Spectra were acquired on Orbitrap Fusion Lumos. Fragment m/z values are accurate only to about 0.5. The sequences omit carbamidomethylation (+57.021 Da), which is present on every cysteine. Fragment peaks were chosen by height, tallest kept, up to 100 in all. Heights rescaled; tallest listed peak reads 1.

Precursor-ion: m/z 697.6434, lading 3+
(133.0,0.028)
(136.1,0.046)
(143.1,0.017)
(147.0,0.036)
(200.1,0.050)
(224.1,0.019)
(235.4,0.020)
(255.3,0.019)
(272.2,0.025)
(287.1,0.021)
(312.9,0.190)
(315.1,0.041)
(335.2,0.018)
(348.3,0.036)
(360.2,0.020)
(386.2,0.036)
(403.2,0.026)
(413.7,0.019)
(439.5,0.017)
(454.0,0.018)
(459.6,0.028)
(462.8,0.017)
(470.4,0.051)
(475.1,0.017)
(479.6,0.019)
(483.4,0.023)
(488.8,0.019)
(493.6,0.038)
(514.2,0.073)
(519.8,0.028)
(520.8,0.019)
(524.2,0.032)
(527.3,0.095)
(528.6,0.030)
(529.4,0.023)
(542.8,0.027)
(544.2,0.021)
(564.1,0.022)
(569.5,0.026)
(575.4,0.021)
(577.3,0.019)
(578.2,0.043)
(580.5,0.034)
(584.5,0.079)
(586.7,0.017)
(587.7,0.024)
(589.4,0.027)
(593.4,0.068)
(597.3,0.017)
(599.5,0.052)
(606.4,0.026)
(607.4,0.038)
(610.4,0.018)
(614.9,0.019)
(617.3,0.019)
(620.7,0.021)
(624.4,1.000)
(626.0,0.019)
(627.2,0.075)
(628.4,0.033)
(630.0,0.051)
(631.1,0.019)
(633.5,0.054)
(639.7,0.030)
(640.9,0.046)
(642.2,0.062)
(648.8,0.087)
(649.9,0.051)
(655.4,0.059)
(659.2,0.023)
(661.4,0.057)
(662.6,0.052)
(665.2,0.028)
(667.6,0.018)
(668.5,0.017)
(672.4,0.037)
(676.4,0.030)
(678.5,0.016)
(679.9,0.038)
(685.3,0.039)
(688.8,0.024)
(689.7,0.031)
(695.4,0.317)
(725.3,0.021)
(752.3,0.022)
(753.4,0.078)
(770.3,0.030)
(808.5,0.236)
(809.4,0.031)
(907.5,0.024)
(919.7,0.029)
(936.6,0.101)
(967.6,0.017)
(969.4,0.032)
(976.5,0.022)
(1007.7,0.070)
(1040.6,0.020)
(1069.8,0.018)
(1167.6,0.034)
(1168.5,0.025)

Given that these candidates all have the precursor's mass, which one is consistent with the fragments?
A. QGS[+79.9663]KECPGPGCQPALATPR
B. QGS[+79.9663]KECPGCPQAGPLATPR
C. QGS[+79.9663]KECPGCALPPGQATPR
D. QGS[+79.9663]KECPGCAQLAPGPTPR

D, QGS[+79.9663]KECPGCAQLAPGPTPR. How many b and y ions does each candidate match? 11 for A, 11 for B, 14 for C and 21 for D.

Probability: 99%
Assignments: 272.2: y2, 312.9: y6²⁺, 470.4: y4, 527.3: y5, 529.4: b10-H3PO4²⁺, 542.8: b9²⁺, 584.5: y11²⁺, 606.4: y6-H2O, 607.4: y6-NH3, 624.4: y6, 661.4: y13²⁺, 672.4: b6-H3PO4, 685.3: b13-H3PO4²⁺, 695.4: y7, 752.3: b6-H2O, 770.3: b6, 808.5: y8, 809.4: y8 isotope, 936.6: y9, 1007.7: y10, 1167.6: y11, 1168.5: y11 isotope